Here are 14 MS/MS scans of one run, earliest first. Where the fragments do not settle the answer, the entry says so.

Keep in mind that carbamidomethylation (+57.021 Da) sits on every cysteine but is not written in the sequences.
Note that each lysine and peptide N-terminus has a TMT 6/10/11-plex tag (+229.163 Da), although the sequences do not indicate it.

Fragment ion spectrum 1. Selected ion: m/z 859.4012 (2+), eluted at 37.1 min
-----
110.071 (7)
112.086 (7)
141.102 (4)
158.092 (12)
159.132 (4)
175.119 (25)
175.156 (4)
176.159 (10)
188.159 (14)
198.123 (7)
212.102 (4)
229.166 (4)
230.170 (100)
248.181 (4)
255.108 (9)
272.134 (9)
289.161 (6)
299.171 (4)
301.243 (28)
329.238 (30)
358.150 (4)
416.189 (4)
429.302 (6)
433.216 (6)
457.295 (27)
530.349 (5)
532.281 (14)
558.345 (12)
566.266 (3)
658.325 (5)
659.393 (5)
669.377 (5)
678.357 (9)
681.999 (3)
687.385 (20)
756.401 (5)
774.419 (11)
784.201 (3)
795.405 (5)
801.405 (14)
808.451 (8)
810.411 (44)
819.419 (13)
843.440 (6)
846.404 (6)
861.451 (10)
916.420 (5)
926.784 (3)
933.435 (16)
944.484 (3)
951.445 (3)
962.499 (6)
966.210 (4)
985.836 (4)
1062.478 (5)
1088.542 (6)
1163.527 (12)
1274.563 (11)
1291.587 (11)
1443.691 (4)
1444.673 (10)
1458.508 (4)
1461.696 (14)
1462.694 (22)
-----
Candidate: VQTESSTGS(+79.97)VGSNR, 0.98
PTMs: phosphorylation on S9; Monoisotopic mass: 1716.7883 Da; Error: -0.2 ppm; Explained intensity: 68%; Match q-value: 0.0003
Annotation: 230.170 = intact tag; 810.411 = precursor-H3PO4²⁺; 329.238 = b(1); 301.243 = a(1); 457.295 = b(2); 175.119 = y(1); 687.385 = b(4); 933.435 = y(10)-H3PO4; 532.281 = y(5); 1163.527 = y(12)-H3PO4; 158.092 = y(1)-NH3; 558.345 = b(3); 774.419 = b(5); 1291.587 = y(13)-H3PO4; 861.451 = b(6); 272.134 = y(2)-NH3; 112.086 = immonium R-NH3; 433.216 = y(4); 1088.542 = b(9)-H3PO4; 429.302 = a(2); 846.404 = y(9)-H3PO4; 289.161 = y(2); 843.440 = b(6)-H2O; 962.499 = b(7); 756.401 = b(5)-H2O; 530.349 = a(3); 658.325 = y(7)-H3PO4; 1062.478 = y(11)-H3PO4; 659.393 = a(4); 669.377 = b(4)-H2O; 416.189 = y(4)-NH3; 944.484 = b(7)-H2O

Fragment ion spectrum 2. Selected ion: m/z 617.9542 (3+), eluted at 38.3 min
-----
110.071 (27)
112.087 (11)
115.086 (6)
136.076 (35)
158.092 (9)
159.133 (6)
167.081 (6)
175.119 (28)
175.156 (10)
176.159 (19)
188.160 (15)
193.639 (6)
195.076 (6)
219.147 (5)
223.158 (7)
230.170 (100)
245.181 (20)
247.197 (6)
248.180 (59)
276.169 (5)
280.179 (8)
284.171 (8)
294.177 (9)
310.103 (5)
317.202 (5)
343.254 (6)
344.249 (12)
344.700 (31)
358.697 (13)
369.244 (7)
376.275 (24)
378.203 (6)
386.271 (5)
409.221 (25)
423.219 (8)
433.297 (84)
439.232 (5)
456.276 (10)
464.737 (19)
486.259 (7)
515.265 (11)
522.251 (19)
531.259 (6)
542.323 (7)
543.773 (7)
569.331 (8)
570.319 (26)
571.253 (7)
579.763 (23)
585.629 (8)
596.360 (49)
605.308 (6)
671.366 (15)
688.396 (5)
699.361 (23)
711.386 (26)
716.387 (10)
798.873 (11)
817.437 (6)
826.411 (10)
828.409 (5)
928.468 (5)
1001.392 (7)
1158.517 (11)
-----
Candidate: RSNEET(+79.97)DDYGK, 0.99
PTMs: phosphorylation on T6; Monoisotopic mass: 1850.8453 Da; Error: -2.5 ppm; Explained intensity: 55%
Annotation: 230.170 = intact tag; 433.297 = y(2); 596.360 = y(3); 136.076 = immonium Y; 711.386 = y(4); 570.319 = b(3)-NH3; 376.275 = y(1); 699.361 = b(4)-NH3; 579.763 = b(8)-H3PO4²⁺; 464.737 = b(6)-H3PO4²⁺; 522.251 = b(7)-H3PO4²⁺; 358.697 = b(4)²⁺; 1158.517 = b(8)-H3PO4; 112.087 = immonium R-NH3; 826.411 = y(5); 456.276 = b(2)-NH3; 716.387 = b(4); 294.177 = b(3)²⁺; 423.219 = b(5)²⁺; 569.331 = b(3)-H2O; 193.639 = b(1)²⁺; 688.396 = a(4); 828.409 = b(5)-NH3; 386.271 = b(1); 928.468 = b(6)-H3PO4

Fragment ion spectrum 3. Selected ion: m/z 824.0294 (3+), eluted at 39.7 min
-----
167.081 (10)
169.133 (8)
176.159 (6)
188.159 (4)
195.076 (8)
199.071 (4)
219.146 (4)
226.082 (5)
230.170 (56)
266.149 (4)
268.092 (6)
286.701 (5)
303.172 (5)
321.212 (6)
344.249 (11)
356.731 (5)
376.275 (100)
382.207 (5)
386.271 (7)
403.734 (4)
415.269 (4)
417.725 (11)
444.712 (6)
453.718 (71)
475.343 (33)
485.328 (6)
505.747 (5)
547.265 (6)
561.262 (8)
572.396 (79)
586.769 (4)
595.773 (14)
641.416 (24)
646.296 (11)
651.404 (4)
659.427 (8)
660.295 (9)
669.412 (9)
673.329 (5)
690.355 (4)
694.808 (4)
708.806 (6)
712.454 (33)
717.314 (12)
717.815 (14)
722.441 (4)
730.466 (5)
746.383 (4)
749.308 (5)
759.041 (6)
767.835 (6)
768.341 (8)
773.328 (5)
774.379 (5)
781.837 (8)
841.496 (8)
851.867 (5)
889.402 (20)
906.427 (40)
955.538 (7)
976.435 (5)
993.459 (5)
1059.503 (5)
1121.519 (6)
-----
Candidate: RSCGTDSQS(+79.97)ENEAS(+79.97)PVK, 0.99
PTMs: phosphorylation on S9 and phosphorylation on S14; Monoisotopic mass: 2469.0650 Da; Error: +0.6 ppm; Explained intensity: 73%; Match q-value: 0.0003
Annotation: 376.275 = y(1); 572.396 = y(3); 453.718 = b(6)²⁺; 230.170 = intact tag; 906.427 = b(6); 712.454 = y(5)-H3PO4; 475.343 = y(2); 641.416 = y(4)-H3PO4; 889.402 = b(6)-NH3; 595.773 = b(9)-H3PO4²⁺; 717.815 = b(11)-H3PO4²⁺ 13C; 717.314 = b(11)-H3PO4²⁺; 660.295 = b(10)-H3PO4²⁺; 781.837 = b(12)-H3PO4²⁺; 561.262 = b(8)²⁺; 841.496 = y(6)-H3PO4; 386.271 = b(1); 955.538 = y(7)-H3PO4; 444.712 = b(6)-H2O²⁺; 321.212 = y(4)-H3PO4²⁺; 1121.519 = b(8); 976.435 = b(7)-NH3; 286.701 = y(3)²⁺; 673.329 = b(4)-NH3; 774.379 = b(5)-NH3; 356.731 = y(5)-H3PO4²⁺; 993.459 = b(7); 690.355 = b(4)

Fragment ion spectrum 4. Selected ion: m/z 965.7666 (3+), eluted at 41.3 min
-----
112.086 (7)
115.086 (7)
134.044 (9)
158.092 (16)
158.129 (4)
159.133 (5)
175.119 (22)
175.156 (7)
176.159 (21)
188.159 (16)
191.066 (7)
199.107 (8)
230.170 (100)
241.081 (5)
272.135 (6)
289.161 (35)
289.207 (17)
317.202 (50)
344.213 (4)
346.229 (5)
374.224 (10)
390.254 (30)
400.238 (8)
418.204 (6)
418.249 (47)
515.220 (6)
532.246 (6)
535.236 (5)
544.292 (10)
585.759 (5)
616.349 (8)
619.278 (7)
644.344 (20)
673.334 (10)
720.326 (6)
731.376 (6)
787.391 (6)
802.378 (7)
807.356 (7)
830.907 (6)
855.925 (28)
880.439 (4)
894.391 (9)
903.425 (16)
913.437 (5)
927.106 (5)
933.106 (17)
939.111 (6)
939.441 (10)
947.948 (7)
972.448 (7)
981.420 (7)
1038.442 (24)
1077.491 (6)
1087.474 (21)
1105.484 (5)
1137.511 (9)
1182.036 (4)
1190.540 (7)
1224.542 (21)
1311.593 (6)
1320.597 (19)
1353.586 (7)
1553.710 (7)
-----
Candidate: STPESGDS(+79.97)DKESVGSSSTSNEGGR, 0.99
PTMs: phosphorylation on S8; Monoisotopic mass: 2894.2820 Da; Error: -1.4 ppm; Explained intensity: 75%
Annotation: 230.170 = intact tag; 317.202 = b(1); 418.249 = b(2); 289.161 = y(3); 390.254 = a(2); 855.925 = y(15)²⁺; 1038.442 = y(11); 175.119 = y(1); 1087.474 = b(9)-H3PO4; 1224.542 = y(13); 644.344 = b(4); 289.207 = a(1); 933.106 = precursor-H3PO4³⁺; 903.425 = b(7); 158.092 = y(1)-NH3; 1137.511 = y(12); 894.391 = y(9); 400.238 = b(2)-H2O; 616.349 = a(4); 199.107 = internal TP; 947.948 = y(17)-H3PO4²⁺; 619.278 = y(6); 981.420 = y(10); 1353.586 = y(14); 807.356 = y(8); 112.086 = immonium R-NH3; 972.448 = b(8)-H3PO4; 515.220 = y(5)-NH3; 720.326 = y(7); 787.391 = b(11)-H3PO4²⁺; 731.376 = b(5); 272.135 = y(3)-NH3; 418.204 = y(4); 1077.491 = y(20)-H3PO4²⁺; 532.246 = y(5); 830.907 = b(12)-H3PO4²⁺; 913.437 = y(16)²⁺; 880.439 = b(13)-H3PO4²⁺

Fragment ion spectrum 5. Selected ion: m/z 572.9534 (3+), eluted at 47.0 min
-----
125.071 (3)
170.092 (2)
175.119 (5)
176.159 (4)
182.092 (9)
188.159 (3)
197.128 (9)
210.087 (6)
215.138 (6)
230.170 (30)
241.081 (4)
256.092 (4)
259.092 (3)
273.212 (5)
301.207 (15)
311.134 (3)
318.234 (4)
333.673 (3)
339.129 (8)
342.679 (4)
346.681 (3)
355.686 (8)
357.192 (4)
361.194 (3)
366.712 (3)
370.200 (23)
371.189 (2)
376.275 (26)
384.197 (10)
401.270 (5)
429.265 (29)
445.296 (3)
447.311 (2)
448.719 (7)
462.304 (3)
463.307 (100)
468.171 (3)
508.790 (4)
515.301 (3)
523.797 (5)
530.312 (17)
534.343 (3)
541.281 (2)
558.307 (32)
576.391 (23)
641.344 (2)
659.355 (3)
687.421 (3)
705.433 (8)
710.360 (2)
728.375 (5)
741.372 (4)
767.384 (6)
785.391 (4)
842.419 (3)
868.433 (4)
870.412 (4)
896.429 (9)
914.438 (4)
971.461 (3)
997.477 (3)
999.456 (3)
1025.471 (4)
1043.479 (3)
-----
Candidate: AQETS(+79.97)GEEISK, 0.95
PTMs: phosphorylation on S5; Monoisotopic mass: 1715.8385 Da; Error: -0.0 ppm; Explained intensity: 62%; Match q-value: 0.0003
Annotation: 463.307 = y(2); 558.307 = b(3); 230.170 = intact tag; 429.265 = b(2); 376.275 = y(1); 576.391 = y(3); 530.312 = a(3); 301.207 = b(1); 705.433 = y(4); 273.212 = a(1); 401.270 = a(2); 728.375 = b(5)-H3PO4; 785.391 = b(6)-H3PO4; 914.438 = b(7)-H3PO4; 241.081 = internal EE-H2O; 445.296 = y(2)-H2O; 687.421 = y(4)-H2O; 1043.479 = b(8)-H3PO4; 259.092 = internal EE; 659.355 = b(4); 641.344 = b(4)-H2O; 541.281 = b(3)-NH3

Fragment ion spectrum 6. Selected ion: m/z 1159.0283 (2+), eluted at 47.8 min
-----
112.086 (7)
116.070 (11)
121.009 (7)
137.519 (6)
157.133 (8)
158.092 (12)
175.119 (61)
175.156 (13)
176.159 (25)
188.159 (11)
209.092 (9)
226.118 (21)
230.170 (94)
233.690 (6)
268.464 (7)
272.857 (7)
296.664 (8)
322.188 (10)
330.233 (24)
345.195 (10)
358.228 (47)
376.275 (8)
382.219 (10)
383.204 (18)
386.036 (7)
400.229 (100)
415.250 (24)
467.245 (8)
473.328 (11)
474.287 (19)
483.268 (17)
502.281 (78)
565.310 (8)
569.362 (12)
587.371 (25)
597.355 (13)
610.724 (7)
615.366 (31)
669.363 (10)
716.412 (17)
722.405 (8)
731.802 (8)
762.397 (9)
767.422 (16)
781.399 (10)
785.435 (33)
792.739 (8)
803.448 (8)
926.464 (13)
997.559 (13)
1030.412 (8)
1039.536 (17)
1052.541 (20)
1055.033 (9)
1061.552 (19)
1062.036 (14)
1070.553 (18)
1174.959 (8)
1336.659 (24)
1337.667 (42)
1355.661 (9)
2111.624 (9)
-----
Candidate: QGSITS(+79.97)PQANEQSVT(+79.97)PQR, 0.98
PTMs: phosphorylation on S6 and phosphorylation on T15; Monoisotopic mass: 2316.0351 Da; Error: +3.0 ppm; Explained intensity: 61%
Annotation: 400.229 = y(3); 230.170 = intact tag; 502.281 = b(3); 175.119 = y(1); 358.228 = b(1); 785.435 = b(6)-H3PO4; 615.366 = b(4); 587.371 = a(4); 1336.659 = y(12)-H3PO4; 330.233 = a(1); 415.250 = b(2); 226.118 = internal PQ; 474.287 = a(3); 383.204 = y(3)-NH3; 483.268 = y(4)-H3PO4; 716.412 = b(5); 597.355 = b(4)-H2O; 926.464 = y(8)-H3PO4; 158.092 = y(1)-NH3; 669.363 = y(6)-H3PO4; 382.219 = y(3)-H2O; 112.086 = immonium R-NH3

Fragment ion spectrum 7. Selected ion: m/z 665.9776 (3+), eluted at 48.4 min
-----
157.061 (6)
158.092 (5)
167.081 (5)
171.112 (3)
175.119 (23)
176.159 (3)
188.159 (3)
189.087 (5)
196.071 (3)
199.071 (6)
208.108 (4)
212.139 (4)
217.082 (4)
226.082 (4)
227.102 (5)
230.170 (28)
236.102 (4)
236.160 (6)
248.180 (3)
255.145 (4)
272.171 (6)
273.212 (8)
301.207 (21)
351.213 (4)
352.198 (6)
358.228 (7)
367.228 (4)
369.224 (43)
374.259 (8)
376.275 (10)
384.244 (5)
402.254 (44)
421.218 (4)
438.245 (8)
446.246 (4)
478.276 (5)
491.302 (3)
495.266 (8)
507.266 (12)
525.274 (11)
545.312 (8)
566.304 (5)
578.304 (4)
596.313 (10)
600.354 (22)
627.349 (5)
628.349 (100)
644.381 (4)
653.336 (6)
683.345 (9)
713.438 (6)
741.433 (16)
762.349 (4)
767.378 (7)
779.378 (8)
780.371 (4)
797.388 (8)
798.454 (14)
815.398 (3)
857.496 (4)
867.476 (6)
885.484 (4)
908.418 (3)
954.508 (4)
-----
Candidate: ATPELGSSENSASS(+79.97)PPR, 0.95
PTMs: phosphorylation on S14; Monoisotopic mass: 1994.9149 Da; Error: -2.0 ppm; Explained intensity: 74%
Annotation: 628.349 = b(4); 402.254 = b(2); 369.224 = y(3); 230.170 = intact tag; 175.119 = y(1); 600.354 = a(4); 301.207 = b(1); 741.433 = b(5); 798.454 = b(6); 525.274 = y(5)-H3PO4; 596.313 = y(6)-H3PO4; 683.345 = y(7)-H3PO4; 797.388 = y(8)-H3PO4; 374.259 = a(2); 273.212 = a(1); 438.245 = y(4)-H3PO4; 713.438 = a(5); 199.071 = internal SE-H2O; 272.171 = y(2); 867.476 = b(7)-H2O; 352.198 = y(3)-NH3; 384.244 = b(2)-H2O; 227.102 = internal PE; 189.087 = internal SE-CO; 158.092 = y(1)-NH3; 885.484 = b(7); 217.082 = internal SE; 954.508 = b(8)-H2O; 351.213 = y(3)-H2O; 255.145 = y(2)-NH3; 857.496 = a(7); 171.112 = internal LG

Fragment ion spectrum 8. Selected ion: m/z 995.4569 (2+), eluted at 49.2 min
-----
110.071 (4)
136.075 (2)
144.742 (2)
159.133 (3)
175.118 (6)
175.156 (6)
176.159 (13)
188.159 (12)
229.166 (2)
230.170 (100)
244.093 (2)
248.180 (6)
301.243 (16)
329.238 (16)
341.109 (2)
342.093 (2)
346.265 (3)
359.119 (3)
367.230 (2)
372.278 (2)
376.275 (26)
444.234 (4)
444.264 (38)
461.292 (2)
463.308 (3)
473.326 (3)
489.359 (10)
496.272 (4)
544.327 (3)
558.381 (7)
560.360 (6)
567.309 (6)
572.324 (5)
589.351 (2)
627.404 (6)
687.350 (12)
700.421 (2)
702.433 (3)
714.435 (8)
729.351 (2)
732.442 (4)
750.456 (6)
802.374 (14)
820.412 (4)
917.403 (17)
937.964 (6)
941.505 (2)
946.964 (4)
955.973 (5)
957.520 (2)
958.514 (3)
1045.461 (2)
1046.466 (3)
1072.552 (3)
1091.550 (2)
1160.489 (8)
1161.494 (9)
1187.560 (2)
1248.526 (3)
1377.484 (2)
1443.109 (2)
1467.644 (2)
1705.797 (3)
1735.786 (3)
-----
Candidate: VDQDDDQDSSS(+79.97)LK, 0.70 or VDQDDDQDSS(+79.97)SLK, 0.15 or VDQDDDQDS(+79.97)SSLK, 0.10
Annotation for the first candidate: 230.170 = intact tag; 444.264 = b(2); 376.275 = y(1); 917.403 = b(6); 329.238 = b(1); 301.243 = a(1); 802.374 = b(5); 687.350 = b(4); 489.359 = y(2); 1161.494 = b(8) 13C; 1160.489 = b(8); 558.381 = y(3)-H3PO4; 572.324 = b(3); 732.442 = y(5)-H3PO4; 1046.466 = b(7) 13C; 544.327 = a(3); 359.119 = internal DQD; 1045.461 = b(7)

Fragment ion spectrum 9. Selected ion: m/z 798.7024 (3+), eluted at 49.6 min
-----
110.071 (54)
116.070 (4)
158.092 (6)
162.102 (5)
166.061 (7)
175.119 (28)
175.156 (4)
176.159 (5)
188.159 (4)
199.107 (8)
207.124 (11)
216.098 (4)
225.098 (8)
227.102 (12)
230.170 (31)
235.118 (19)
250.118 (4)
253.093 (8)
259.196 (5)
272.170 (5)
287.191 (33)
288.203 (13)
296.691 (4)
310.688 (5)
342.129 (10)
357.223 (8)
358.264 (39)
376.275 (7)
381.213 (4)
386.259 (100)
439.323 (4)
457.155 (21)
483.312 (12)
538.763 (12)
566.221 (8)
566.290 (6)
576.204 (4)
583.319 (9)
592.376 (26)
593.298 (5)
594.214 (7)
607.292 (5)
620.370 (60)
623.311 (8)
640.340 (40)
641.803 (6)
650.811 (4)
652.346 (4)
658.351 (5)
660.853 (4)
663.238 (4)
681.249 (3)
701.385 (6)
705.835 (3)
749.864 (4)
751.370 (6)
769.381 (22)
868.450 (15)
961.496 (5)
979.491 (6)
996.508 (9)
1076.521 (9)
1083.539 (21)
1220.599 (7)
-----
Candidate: GVPHPEDDHSQVEGPES(+79.97)LR, 0.99
PTMs: phosphorylation on S17; Monoisotopic mass: 2393.0852 Da; Error: +0.1 ppm; Explained intensity: 85%; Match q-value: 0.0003
Annotation: 386.259 = b(2); 620.370 = b(4); 110.071 = immonium H; 640.340 = y(6)-H3PO4; 358.264 = a(2); 287.191 = b(1); 230.170 = intact tag; 175.119 = y(1); 592.376 = a(4); 769.381 = y(7)-H3PO4; 457.155 = internal PEDD; 1083.539 = y(10)-H3PO4; 235.118 = internal PH; 868.450 = y(8)-H3PO4; 288.203 = y(2); 227.102 = internal PE; 538.763 = b(8)²⁺; 483.312 = b(3); 207.124 = internal PH-CO; 342.129 = internal PED; 996.508 = y(9)-H3PO4; 1076.521 = b(8); 583.319 = y(5)-H3PO4; 253.093 = internal DH; 357.223 = y(3)-H3PO4; 225.098 = internal HS; 199.107 = internal PE-CO; 594.214 = internal PEDDH; 1220.599 = y(11)-H3PO4; 158.092 = y(1)-NH3; 641.803 = b(10)-H2O²⁺; 961.496 = b(7); 607.292 = b(9)²⁺; 310.688 = b(4)²⁺; 259.196 = a(1); 216.098 = internal SQ; 650.811 = b(10)²⁺; 681.249 = internal PEDDHS; 705.835 = b(11)-H2O²⁺

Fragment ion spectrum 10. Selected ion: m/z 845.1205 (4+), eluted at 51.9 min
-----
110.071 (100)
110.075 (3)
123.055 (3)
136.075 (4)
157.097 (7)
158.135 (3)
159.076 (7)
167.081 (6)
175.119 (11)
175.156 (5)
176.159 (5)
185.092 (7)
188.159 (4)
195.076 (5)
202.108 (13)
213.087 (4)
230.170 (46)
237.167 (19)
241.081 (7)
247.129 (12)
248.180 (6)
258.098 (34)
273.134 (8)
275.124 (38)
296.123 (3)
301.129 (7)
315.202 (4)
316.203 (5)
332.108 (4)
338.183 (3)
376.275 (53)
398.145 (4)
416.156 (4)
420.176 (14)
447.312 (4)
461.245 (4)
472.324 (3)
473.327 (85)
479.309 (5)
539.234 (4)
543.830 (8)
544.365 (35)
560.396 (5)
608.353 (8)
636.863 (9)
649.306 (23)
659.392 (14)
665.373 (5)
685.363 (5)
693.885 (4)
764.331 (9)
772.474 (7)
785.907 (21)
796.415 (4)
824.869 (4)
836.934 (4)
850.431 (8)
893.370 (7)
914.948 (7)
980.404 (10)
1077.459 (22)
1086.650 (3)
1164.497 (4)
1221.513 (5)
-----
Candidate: EKLQEEGGGS(+79.97)DEEETGSPSEDGMQSAR, 0.99
PTMs: phosphorylation on S10; Monoisotopic mass: 3376.4656 Da; Error: -3.7 ppm; Explained intensity: 29%; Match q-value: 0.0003
Annotation: 230.170 = intact tag; 649.306 = y(6); 1077.459 = y(10); 785.907 = b(11)-H3PO4²⁺; 175.119 = y(1); 980.404 = y(9); 636.863 = b(7)²⁺; 764.331 = y(7); 608.353 = b(6)²⁺; 850.431 = b(12)-H3PO4²⁺; 543.830 = b(5)²⁺; 914.948 = b(13)-H3PO4²⁺; 893.370 = y(8); 685.363 = b(9)-NH3²⁺; 479.309 = b(4)²⁺; 665.373 = b(8)²⁺; 1221.513 = y(12); 539.234 = y(10)²⁺; 693.885 = b(9)²⁺; 1164.497 = y(11); 461.245 = y(4); 332.108 = internal SED; 1086.650 = b(5)

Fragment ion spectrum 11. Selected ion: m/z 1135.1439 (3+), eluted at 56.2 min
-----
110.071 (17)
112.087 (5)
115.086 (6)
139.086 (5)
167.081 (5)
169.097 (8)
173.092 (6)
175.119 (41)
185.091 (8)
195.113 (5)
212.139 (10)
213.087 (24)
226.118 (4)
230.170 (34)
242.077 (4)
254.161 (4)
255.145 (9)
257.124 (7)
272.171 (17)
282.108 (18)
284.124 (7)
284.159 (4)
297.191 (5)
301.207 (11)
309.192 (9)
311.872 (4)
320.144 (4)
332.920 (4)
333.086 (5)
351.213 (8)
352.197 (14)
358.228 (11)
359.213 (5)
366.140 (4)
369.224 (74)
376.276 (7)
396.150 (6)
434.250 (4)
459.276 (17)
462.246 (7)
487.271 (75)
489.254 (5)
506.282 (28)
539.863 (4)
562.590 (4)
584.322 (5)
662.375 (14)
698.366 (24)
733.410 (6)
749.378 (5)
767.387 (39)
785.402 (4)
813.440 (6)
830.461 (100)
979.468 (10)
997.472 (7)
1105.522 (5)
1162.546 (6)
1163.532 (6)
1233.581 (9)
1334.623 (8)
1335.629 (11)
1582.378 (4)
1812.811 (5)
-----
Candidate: AGEPNS(+79.97)PDAEEANS(+79.97)PDVTAGCDPAGVHPPR, 0.95
PTMs: phosphorylation on S6 and phosphorylation on S14; Monoisotopic mass: 3402.4064 Da; Error: +1.0 ppm; Explained intensity: 82%
Annotation: 830.461 = y(8); 487.271 = b(3); 369.224 = y(3); 175.119 = y(1); 767.387 = b(6)-H3PO4; 230.170 = intact tag; 506.282 = y(4); 698.366 = b(5); 213.087 = internal PD; 459.276 = a(3); 110.071 = immonium H; 272.171 = y(2); 662.375 = y(6); 352.197 = y(3)-NH3; 358.228 = b(2); 301.207 = b(1); 1335.629 = y(13) 13C; 979.468 = b(8)-H3PO4; 1233.581 = y(12); 255.145 = y(2)-NH3; 1334.623 = y(13); 169.097 = internal PA; 351.213 = y(3)-H2O; 185.091 = internal PD-CO; 284.124 = internal GEP; 462.246 = internal PAGVH; 813.440 = y(8)-NH3; 1162.546 = y(11); 173.092 = internal TA; 733.410 = y(7); 489.254 = y(4)-NH3; 1105.522 = y(10); 584.322 = b(4); 195.113 = internal PP; 112.087 = immonium R-NH3; 333.086 = internal GCD; 254.161 = y(2)-H2O; 226.118 = internal PAG

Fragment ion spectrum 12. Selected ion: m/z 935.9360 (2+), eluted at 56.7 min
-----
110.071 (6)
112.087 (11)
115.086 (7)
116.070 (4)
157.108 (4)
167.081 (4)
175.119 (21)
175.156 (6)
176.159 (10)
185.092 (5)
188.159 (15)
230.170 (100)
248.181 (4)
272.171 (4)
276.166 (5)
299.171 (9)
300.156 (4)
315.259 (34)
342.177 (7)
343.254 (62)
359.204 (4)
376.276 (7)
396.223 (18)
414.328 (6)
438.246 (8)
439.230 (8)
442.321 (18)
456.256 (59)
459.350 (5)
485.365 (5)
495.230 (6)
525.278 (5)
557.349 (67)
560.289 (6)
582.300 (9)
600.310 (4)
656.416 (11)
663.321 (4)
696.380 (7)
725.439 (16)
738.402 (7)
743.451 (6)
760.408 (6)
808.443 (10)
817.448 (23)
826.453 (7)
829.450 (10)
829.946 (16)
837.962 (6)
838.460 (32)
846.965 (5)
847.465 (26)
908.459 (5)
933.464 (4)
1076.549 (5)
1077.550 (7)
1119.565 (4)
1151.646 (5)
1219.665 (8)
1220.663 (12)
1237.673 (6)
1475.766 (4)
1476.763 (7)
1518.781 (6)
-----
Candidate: LVDVS(+79.97)PDRGS(+79.97)PPSR, 0.99
PTMs: phosphorylation on S5 and phosphorylation on S10; Monoisotopic mass: 1869.8590 Da; Error: -0.8 ppm; Explained intensity: 57%; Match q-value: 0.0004
Annotation: 230.170 = intact tag; 557.349 = b(3); 343.254 = b(1); 456.256 = y(4); 315.259 = a(1); 175.119 = y(1); 442.321 = b(2); 725.439 = b(5)-H3PO4; 656.416 = b(4); 112.087 = immonium R-NH3; 582.300 = y(6)-H3PO4; 439.230 = y(4)-NH3; 438.246 = y(4)-H2O; 738.402 = y(7)-H3PO4; 342.177 = y(3)-NH3; 414.328 = a(2); 185.092 = internal PS; 525.278 = y(5)-H3PO4; 167.081 = internal PS-H2O; 359.204 = y(3); 157.108 = y(1)-H2O

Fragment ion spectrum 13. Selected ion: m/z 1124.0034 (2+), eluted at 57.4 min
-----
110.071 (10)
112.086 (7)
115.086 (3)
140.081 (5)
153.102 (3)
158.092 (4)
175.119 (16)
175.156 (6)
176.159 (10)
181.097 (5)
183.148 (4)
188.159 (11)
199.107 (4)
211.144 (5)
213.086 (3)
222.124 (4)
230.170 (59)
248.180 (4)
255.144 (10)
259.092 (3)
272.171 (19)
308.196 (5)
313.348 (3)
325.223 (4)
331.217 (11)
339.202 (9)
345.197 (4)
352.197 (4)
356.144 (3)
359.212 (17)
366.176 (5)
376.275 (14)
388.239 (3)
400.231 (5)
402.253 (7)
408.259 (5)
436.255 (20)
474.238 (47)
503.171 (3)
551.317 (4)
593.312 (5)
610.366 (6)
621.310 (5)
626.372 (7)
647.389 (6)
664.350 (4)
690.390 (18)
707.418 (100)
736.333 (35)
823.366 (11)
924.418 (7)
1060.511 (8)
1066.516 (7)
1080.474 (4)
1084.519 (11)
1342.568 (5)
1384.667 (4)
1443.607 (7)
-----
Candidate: EDFDSTSS(+79.97)SSSTPPLQPR, 0.25 or EDFDSTSSSSST(+79.97)PPLQPR, 0.20 or EDFDSTS(+79.97)SSSSTPPLQPR, 0.20 or EDFDSTSSSS(+79.97)STPPLQPR, 0.15
Annotation for the first candidate: 707.418 = y(6); 230.170 = intact tag; 474.238 = b(2); 736.333 = b(4); 436.255 = internal PPLQ; 272.171 = y(2); 690.390 = y(6)-NH3; 359.212 = b(1); 175.119 = y(1); 823.366 = b(5); 331.217 = a(1); 255.144 = y(2)-NH3; 339.202 = internal PLQ; 924.418 = b(6); 112.086 = immonium R-NH3; 610.366 = y(5); 211.144 = internal PL; 621.310 = b(3); 593.312 = a(3); 181.097 = internal TP-H2O; 400.231 = y(3); 308.196 = internal PPL; 158.092 = y(1)-NH3; 183.148 = internal PL-CO; 1080.474 = b(8)-H3PO4; 199.107 = internal TP

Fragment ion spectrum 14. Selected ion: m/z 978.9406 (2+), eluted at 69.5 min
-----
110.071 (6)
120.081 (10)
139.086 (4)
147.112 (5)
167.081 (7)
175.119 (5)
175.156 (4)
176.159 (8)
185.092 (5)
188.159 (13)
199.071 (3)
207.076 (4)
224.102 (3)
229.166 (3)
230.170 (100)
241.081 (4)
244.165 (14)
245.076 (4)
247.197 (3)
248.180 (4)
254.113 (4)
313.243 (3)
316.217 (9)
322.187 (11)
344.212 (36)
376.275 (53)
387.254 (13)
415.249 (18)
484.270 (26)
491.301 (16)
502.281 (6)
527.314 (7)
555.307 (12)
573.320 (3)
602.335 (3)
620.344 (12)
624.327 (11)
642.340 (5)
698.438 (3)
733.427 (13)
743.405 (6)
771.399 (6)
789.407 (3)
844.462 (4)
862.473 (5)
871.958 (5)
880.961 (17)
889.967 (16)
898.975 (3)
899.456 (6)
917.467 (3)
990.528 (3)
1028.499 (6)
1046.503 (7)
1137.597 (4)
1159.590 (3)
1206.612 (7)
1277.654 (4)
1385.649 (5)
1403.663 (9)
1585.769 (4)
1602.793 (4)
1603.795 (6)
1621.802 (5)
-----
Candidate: NAS(+79.97)AS(+79.97)FQELEDK, 0.99
PTMs: phosphorylation on S3 and phosphorylation on S5; Monoisotopic mass: 1955.8685 Da; Error: -0.9 ppm; Explained intensity: 57%; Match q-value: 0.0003
Annotation: 230.170 = intact tag; 376.275 = y(1); 344.212 = b(1); 484.270 = b(3)-H3PO4; 415.249 = b(2); 491.301 = y(2); 733.427 = y(4); 387.254 = a(2); 620.344 = y(3); 555.307 = b(4)-H3PO4; 120.081 = immonium F; 316.217 = a(1); 1206.612 = y(8)-H3PO4; 862.473 = y(5); 1277.654 = y(9)-H3PO4; 1137.597 = y(7); 844.462 = y(5)-H2O; 245.076 = internal ED; 602.335 = y(3)-H2O; 990.528 = y(6)

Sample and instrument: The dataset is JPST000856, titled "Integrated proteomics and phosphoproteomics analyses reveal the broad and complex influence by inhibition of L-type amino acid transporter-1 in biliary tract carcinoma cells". Source species: Homo sapiens. Proteins were proteolysed with trypsin. Acquired on Q Exactive.